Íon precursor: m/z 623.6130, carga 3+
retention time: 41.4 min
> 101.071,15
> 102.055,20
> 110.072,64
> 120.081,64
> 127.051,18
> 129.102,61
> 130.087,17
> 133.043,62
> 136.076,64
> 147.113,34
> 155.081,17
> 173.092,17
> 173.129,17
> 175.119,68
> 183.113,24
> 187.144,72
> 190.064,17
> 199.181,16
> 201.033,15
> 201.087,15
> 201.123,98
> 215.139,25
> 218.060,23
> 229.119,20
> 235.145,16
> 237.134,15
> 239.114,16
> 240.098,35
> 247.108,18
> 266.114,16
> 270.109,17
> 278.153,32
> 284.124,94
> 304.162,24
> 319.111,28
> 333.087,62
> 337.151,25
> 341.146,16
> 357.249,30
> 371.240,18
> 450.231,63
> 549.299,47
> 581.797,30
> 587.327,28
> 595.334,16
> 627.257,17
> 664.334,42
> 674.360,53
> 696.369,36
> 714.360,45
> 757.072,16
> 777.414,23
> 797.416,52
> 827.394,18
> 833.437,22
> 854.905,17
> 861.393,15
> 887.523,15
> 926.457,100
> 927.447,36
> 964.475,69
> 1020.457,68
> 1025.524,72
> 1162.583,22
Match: C[Carbamidomethyl]GDLC[Carbamidomethyl]THVETFVSSTR 99%
Elemental formula: C76H121N23O28S2
Monoisotopic mass: 1867.8193 Da
Error: -1.1 ppm
Matched intensity: 36%
Backbone bonds with an ion: 11 of 15
Species: Homo sapiens
Fragment ions: 175.12 = y1, 450.23 = y4, 549.30 = y5, 696.37 = y6, 797.42 = y7, 926.46 = y8, 1025.52 = y9, 1162.58 = y10, 581.80 = y10++, 854.91 = y15++, 218.06 = b2, 333.09 = b3, 133.04 = a1, 190.06 = a2, 102.06 = imm. E, 110.07 = imm. H, 120.08 = imm. F

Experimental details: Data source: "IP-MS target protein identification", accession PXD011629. Experimental condition: material: SDS-PAGE gel band of immunoprecipitate; treatment: immunoprecipitation with monoclonal antibody; extract: antibody pull-down, in-gel digest. The proteins were cleaved with trypsin. Peptides were fragmented with HCD.